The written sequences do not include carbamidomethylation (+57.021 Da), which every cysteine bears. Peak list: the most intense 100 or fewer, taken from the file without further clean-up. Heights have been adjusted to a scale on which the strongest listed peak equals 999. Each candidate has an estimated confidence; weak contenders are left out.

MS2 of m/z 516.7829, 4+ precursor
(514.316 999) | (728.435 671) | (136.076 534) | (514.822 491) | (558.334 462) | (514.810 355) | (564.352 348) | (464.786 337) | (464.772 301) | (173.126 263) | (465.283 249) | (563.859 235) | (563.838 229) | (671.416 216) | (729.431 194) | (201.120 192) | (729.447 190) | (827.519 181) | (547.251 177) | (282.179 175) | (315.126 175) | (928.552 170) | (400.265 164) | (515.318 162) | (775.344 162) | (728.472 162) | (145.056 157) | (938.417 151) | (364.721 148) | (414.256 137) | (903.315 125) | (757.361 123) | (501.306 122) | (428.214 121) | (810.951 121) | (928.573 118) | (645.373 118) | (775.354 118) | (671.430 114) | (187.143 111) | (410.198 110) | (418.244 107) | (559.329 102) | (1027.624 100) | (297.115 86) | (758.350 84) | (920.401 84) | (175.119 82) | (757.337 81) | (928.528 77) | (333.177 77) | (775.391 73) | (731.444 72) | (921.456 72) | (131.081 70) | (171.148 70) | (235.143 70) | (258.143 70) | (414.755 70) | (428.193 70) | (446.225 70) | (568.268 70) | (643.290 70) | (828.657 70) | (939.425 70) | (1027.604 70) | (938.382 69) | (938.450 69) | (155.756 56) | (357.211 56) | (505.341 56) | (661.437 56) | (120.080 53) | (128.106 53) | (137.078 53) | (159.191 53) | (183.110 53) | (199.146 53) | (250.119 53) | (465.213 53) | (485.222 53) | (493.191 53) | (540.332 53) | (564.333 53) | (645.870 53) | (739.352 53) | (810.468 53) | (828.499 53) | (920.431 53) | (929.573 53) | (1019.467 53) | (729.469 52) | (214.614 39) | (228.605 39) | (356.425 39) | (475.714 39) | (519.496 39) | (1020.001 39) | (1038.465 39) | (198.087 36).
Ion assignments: 175.119 is y1+; 400.265 is y3+; 501.306 is y4+; 558.334 is y5+; 671.416 is y6+; 728.435 is y7+; 364.721 is y7++; 827.519 is y8+; 414.256 is y8++; 928.552 is y9+; 464.786 is y9++; 1027.624 is y10+; 514.316 is y10++; 563.859 is y11++; 645.373 is y12++; 145.056 is b2+; 446.225 is b5+; 775.354 is b9+; 938.417 is b10+; 540.332 is y5-H2O+; 810.468 is y8-NH3+; 315.126 is b4-H2O+; 428.214 is b5-H2O+; 485.222 is b6-H2O+; 643.290 is b8-H2O+; 757.337 is b9-H2O+; 758.350 is b9-NH3+; 920.401 is b10-H2O+; 1019.467 is b11-H2O+; 171.148 is int. VV-CO; 173.126 is int. VT-CO; 183.110 is int. VT-H2O; 199.146 is int. VV; 201.120 is int. VT; 258.143 is int. TVG; 357.211 is int. VTVG; 136.076 is imm Y; 137.078 is imm Y 13C; 414.755 is y8++ 13C; 465.283 is y9++ 13C; 514.810 is y10++ 13C; 514.822 is y10++ 13C; 515.318 is y10++ 13C2; 559.329 is y5+ 13C; 645.870 is y12++ 13C; 729.431 is y7+ 13C; 729.447 is y7+ 13C; 939.425 is b10+ 13C
Peptide: SGSTIGTGNYVVTVGLGTPKR 0.99
Modifications: none
Error: +0.7 ppm
Backbone bonds with an ion: 13 of 20
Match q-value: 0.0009
Measured neutral mass: 2063.102 Da
Stretches of unproven order: S1-G2, S3-I5, G6-N9, P19-K20

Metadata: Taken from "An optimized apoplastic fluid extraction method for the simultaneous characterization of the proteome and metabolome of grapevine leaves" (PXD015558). Sample: Vitis vinifera. Conditions of this sample: material: leaf apoplastic fluid; extract: apoplastic proteins, methanol/ammonium acetate precipitated, in-gel trypsin digest. Protein digestion was performed with trypsin. MS instrument: TripleTOF 6600.